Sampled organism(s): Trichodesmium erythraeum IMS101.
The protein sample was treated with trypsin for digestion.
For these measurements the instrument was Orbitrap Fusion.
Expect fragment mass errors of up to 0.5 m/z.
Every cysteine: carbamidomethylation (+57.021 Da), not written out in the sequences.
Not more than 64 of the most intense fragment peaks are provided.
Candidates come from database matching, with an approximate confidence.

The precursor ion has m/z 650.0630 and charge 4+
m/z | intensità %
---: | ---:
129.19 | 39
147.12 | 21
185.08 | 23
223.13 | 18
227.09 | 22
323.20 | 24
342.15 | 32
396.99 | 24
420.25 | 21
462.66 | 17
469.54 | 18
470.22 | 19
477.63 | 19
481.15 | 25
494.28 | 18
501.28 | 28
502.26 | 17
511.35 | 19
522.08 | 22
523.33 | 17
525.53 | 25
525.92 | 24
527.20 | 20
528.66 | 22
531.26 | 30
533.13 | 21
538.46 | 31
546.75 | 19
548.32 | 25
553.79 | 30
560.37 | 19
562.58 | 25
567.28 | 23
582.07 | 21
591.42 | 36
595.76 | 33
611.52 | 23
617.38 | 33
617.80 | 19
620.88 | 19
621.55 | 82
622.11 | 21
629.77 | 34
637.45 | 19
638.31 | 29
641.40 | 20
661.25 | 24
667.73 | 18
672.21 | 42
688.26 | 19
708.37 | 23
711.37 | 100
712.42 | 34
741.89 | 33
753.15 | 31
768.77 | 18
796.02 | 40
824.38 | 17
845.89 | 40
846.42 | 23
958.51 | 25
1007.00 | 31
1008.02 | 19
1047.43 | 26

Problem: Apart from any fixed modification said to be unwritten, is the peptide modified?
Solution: None to report.

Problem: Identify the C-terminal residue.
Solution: Lysine, symbol K.

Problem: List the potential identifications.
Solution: DPEDKPPKDKEEHNNLYQCLK, near certain

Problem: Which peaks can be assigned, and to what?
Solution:
129.19: y1-H2O
147.12: y1
185.08: a2
342.15: b3
420.25: y3
548.32: y4
629.77: b16+++
711.37: y5
712.42: y5 13C
753.15: y18+++
796.02: y19+++
824.38: y6
845.89: y13++
958.51: y15++
1007.00: y16++

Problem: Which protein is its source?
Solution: Peptidase S8 and S53, subtilisin, kexin, sedolisin (Tery_4393, Q10WJ3), residues 579 to 599.

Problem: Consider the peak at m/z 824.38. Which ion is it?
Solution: The peak at m/z 824.38 is the ion y6, which here means the last 6 residues (LYQCLK), charge 1+.

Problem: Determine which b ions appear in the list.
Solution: b3 and b16.

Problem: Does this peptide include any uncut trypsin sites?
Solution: Number missed: 2, directly after K8 and K10.